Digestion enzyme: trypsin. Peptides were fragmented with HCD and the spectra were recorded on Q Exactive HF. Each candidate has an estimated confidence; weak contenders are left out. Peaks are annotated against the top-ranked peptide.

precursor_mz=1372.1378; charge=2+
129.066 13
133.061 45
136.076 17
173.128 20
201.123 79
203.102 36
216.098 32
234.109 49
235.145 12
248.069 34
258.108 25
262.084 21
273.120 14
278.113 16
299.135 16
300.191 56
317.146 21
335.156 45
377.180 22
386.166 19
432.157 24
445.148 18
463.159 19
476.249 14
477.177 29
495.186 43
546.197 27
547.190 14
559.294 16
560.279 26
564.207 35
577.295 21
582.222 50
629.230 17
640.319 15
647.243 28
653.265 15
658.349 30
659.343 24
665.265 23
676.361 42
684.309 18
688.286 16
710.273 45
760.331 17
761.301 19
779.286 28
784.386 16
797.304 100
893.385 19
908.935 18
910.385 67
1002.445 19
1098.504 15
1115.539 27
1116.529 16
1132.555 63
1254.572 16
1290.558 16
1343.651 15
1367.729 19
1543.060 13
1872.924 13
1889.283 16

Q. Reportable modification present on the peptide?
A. Reportable modification: yes; carbamidomethylation on C23.

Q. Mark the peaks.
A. 133.06 y1 | 234.11 y2 | 335.16 y3 | 495.19 y4 | 582.22 y5 | 653.27 y6 | 710.27 y7 | 797.30 y8 | 910.39 y9 | 201.12 b2 | 300.19 b3 | 577.30 b5 | 676.36 b6 | 1132.56 b10 | 216.10 y2-18 | 317.15 y3-18 | 477.18 y4-18 | 564.21 y5-18 | 779.29 y8-18 | 559.29 b5-18 | 560.28 b5-17 | 658.35 b6-18 | 659.34 b6-17 | 1002.45 b9-17 | 1115.54 b10-17 | 1343.65 b12-17 | 173.13 a2 | 129.07 internal GA | 203.10 internal TT | 248.07 internal SC[+57.0215] | 262.08 internal C[+57.0215]T | 278.11 internal YN | 377.18 internal VYN | 476.25 internal VVYN | 136.08 imm. Y

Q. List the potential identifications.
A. TVVYNVNDNILDGSETVISGASC[+57.0215]TTN, 0.99

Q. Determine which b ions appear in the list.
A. b2, b3, b5, b6 and b10.

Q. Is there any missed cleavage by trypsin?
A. Missed cleavages: none.

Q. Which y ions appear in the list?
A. y1, y2, y3, y4, y5, y6, y7, y8 and y9.

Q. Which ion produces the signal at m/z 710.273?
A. The annotation at m/z 710.273 is y7, which stands for the last 7 residues (GASCTTN), charge 1+.